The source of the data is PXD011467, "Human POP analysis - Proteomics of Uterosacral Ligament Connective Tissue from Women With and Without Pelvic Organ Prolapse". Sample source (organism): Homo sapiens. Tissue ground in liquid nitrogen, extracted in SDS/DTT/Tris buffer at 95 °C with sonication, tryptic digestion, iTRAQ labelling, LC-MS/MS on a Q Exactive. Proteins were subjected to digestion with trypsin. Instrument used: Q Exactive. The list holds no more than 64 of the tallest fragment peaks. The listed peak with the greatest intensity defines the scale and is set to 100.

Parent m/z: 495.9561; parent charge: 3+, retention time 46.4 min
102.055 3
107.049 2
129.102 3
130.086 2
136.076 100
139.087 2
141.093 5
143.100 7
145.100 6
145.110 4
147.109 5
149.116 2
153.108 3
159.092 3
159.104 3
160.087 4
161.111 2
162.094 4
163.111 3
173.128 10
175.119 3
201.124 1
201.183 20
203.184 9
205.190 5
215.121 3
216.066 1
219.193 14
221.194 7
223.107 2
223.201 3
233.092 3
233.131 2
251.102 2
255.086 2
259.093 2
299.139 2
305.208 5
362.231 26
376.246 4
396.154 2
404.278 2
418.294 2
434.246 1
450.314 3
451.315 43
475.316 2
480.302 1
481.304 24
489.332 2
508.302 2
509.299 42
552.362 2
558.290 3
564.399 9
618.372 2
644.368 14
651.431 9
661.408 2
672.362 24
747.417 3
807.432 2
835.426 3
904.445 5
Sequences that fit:
* (itraq8)-GFYYSLK(itraq8): 99%
Elemental formula: C58[13C]14H108N14[15N]2O17
Monoisotopic mass: 1484.8489 Da
Precursor error: -1.6 ppm
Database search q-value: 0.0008
Protein match: Microfibril-associated glycoprotein 4 (MFAP4, P55083)
Species: Homo sapiens
Matched peaks:
- Imm-Y, 136.08
- SL-CO internal, 173.13
- SL internal, 201.12
- YS-CO internal, 223.11
- YS-H2O internal, 233.09
- YS internal, 251.10
- tag ion, 305.21
- b1+, 362.23
- y1+, 451.32
- a2+, 481.30
- b2+, 509.30
- y2+, 564.40
- a3+, 644.37
- y3+, 651.43
- b3+, 672.36
- a4+, 807.43
- b4+, 835.43
- b5-H2O+, 904.45